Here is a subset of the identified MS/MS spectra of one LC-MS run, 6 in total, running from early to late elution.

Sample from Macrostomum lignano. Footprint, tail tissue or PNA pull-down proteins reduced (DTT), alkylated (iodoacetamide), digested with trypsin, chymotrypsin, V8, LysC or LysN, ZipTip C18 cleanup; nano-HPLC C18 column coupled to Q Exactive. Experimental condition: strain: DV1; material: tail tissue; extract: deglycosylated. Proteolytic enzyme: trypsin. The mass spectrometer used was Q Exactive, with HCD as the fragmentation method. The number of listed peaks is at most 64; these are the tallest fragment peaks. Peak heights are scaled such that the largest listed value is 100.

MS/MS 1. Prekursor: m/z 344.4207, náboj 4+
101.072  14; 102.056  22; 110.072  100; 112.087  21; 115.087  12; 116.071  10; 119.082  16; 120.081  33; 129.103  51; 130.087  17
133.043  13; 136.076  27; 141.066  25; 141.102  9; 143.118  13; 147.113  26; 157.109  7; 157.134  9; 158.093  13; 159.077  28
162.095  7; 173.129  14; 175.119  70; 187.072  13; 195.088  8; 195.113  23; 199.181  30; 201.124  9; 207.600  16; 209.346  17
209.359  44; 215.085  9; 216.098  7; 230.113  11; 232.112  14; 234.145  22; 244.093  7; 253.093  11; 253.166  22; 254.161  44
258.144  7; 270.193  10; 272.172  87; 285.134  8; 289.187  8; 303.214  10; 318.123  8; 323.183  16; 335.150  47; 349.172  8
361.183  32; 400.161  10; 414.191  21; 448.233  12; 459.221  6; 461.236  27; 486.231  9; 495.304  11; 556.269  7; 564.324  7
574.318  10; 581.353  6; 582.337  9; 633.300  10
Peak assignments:
ion	m/z
y1	147.113
y2	234.145
y3	349.172
y4	486.231
y5	633.300
b2	254.161
b3	414.191
b3^2+	207.600
y1-18	129.103
y1-17	130.087
int. FHD	400.161
imm(Q)	101.072
imm(H)	110.072
imm(R-17)	112.087
imm(F)	120.081
imm(C(cam))	133.043
Possible identities: {"RPC(+57.02)VTQFHDSK": 0.99}
Formula: C58H91N19O18S

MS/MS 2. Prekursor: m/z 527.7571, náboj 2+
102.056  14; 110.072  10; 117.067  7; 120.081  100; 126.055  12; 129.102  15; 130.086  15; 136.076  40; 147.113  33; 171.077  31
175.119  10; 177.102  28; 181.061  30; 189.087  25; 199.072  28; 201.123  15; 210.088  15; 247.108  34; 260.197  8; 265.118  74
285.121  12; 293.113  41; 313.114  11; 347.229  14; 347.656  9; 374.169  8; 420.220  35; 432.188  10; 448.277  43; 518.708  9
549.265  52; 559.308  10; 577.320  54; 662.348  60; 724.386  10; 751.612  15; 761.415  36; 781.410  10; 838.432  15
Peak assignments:
ion	m/z
y1	147.113
y2	260.197
y3	347.229
y4	448.277
y5	577.320
y6	724.386
y7	781.410
y8	838.432
y1-18	129.102
y1-17	130.086
y5-18	559.308
b2-18	199.072
b4-18	313.114
a1	102.056
a2	189.087
imm(F)	120.081
Possible identities: {"ESGGFETSIK": 0.99}
Formula: C45H71N11O18

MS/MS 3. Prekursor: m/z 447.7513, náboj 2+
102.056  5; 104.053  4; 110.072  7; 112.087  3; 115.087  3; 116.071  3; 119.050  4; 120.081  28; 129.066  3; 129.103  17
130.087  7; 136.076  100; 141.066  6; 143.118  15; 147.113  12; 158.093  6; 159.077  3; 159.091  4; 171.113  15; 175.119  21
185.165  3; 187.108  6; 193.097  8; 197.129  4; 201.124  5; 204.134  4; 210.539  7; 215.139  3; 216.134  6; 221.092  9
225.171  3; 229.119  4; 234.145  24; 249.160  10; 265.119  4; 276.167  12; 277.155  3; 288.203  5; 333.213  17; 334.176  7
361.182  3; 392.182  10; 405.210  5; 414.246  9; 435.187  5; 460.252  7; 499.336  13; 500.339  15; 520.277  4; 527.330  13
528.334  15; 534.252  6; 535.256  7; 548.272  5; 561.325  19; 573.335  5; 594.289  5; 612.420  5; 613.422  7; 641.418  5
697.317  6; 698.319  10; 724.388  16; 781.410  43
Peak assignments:
ion	m/z
y1	147.113
y2	234.145
y3	333.213
y5	561.325
y6	724.388
y7	781.410
b2	171.113
b3	334.176
y1-18	129.103
y1-17	130.087
y2-18	216.134
a2	143.118
int. VS	187.108
int. GY-28	193.097
int. ID-28	201.124
int. GY	221.092
int. ID	229.119
int. YI-28	249.160
int. YI	277.155
int. YID	392.182
imm(Y)	136.076
Possible identities: {"LGYIDVSK": 0.99}
Formula: C41H67N9O13
Source protein: EF-hand domain-containing protein 1 (A0A1I8HKJ3)
Protein's organism: Macrostomum lignano
Probable co-eluting peptide: RISGLIYEETR/3 at m/z 446.25, with y1 175.119, y2 276.167, y3 405.210, b4 414.246, b5 527.330, y4 534.252, y5 697.317

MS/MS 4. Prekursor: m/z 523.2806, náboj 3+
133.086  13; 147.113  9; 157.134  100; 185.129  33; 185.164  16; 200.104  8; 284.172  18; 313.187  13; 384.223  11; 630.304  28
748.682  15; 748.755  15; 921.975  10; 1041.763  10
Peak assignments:
ion	m/z
y1	147.113
y2	284.172
y5	630.304
b2	185.129
b3	313.187
b4	384.223
a2	157.134
int. QA	200.104
Possible identities: {"AIQAIVNEVC(+57.02)SVHK": 0.90}
Formula: C67H114N20O21S

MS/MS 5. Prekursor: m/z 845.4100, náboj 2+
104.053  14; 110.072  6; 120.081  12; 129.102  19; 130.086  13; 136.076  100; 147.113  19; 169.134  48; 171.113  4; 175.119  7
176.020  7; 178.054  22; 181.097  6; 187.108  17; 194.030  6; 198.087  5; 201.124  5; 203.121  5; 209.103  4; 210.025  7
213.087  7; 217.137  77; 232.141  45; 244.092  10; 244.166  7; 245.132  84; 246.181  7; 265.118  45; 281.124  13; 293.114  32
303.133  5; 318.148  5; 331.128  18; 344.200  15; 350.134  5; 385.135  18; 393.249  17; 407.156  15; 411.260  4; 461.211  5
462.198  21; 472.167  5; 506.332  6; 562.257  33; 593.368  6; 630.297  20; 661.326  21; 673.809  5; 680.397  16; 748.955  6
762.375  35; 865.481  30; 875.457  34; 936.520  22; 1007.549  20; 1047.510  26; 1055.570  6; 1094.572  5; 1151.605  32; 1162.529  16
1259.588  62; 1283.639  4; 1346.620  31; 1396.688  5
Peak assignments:
ion	m/z
y1	175.119
y2	232.141
y4	461.211
y5	562.257
y6	661.326
y7	762.375
y8	875.457
y10	1047.510
y11	1162.529
y12	1259.588
y12^2+	630.297
y13	1346.620
y13^2+	673.809
b2	245.132
b3	344.200
a2	217.137
int. VS	187.108
int. TV	201.124
int. PD	213.087
int. MVS	318.148
int. PDGD	385.135
imm(M)	104.053
Possible identities: {"LMVSPDGDLTVTNDGR": 0.99}
Formula: C69H116N20O27S
Probable co-eluting peptide: YEGGMGSAAGQSSLFVK/2 at m/z 844.90, with y1 147.113, y2 246.181, b2 293.114, b3 350.134, y3 393.249, b4 407.156, y4 506.332, y5 593.368, y6 680.397, y8 865.481, y9 936.520, y10 1007.549, y12 1151.605, y15 1396.688

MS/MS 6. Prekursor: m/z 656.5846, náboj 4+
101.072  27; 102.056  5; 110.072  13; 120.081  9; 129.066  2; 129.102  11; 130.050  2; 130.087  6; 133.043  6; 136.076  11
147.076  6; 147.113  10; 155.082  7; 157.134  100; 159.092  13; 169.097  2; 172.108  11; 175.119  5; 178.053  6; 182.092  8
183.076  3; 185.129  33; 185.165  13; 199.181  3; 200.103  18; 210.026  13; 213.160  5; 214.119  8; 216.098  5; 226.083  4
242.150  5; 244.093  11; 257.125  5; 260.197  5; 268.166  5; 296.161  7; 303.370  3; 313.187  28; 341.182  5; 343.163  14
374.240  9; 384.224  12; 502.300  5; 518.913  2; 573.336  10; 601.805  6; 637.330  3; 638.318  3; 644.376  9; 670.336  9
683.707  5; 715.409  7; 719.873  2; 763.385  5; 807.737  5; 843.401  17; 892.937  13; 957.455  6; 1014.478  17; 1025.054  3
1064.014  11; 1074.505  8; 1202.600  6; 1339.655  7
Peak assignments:
ion	m/z
y1	147.113
y2	260.197
y3	374.240
y4	502.300
y5	573.336
y6	644.376
y7	715.409
y10	1074.505
y11	1202.600
y11^2+	601.805
y12	1339.655
y12^2+	670.336
y13^2+	719.873
y14^2+	763.385
y15^2+	843.401
y16^2+	892.937
y17^2+	957.455
y18^2+	1014.478
y19^2+	1064.014
b2	185.129
b3	313.187
b4	384.224
y1-18	129.102
y1-17	130.087
b3-17	296.161
a2	157.134
int. QA-28	172.108
int. IV-28	185.165
int. QA	200.103
int. IV	213.160
int. VN	214.119
int. NE-28	216.098
int. NE-18	226.083
int. IQ	242.150
int. NE	244.093
int. VNE	343.163
imm(Q)	101.072
imm(E)	102.056
imm(H)	110.072
imm(C(cam))	133.043
Possible identities: {"AIQAIVNEVC(+57.02)SVHKDEDAAAQNIK": 0.99}
Formula: C110H183N33O39S